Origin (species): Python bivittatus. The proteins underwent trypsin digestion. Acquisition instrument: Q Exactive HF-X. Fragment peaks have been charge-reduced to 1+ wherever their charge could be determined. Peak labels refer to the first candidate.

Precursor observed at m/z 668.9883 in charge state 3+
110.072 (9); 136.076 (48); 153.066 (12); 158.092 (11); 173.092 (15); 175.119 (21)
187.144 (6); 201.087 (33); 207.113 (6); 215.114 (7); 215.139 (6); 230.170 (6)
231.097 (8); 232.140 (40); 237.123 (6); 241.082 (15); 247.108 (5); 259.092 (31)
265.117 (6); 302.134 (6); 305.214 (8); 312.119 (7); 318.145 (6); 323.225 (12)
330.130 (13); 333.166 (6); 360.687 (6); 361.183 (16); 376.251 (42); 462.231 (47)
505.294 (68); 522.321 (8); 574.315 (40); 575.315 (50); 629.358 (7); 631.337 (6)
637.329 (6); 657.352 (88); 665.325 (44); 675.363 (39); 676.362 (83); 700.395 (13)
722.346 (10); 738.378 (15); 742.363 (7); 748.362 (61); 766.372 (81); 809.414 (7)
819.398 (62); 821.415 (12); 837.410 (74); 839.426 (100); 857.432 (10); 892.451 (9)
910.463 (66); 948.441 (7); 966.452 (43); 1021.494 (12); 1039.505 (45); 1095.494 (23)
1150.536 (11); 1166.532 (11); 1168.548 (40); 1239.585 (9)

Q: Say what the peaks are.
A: 175.119 y1 +R, 232.140 y2 +G, 361.183 y3 +E, 462.231 y4 +T, 575.315 y5 +L, 676.362 y6 +T, 839.426 y7 +Y, 910.463 y8 +A, 1039.505 y9 +E, 1168.548 y10 +E, 1239.585 y11 +A, 376.251 b1 +[TMTpro]-A, 505.294 b2 +E, 665.325 b3 +C[Carbamidomethyl], 766.372 b4 +T, 837.410 b5 +A, 966.452 b6 +E, 1095.494 b7 +E, 1166.532 b8 +A, 158.092 y1-17, 215.114 y2-17, 821.415 y7-18, 892.451 y8-18, 1021.494 y9-18, 1150.536 y10-18, 748.362 b4-18, 819.398 b5-18, 948.441 b6-18, 637.329 a3, 738.378 a4, 809.414 a5, 173.092 int. TA, 187.144 int. TL-28, 201.087 int. AE, 215.139 int. TL, 231.097 int. TE, 237.123 int. YT-28, 241.082 int. EE-18, 247.108 int. YT-18, 259.092 int. EE, 265.117 int. YT, 302.134 int. TAE, 312.119 int. AEE-18, 330.130 int. AEE, 136.076 Y immonium, 305.214 cleaved tag

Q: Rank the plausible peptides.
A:
#1 [TMTpro]-AEC[Carbamidomethyl]TAEEAYTLTEGR, probability 0.99

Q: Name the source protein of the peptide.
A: Malic enzyme (ME2, A0A9F5MRL0), residues 426 to 440.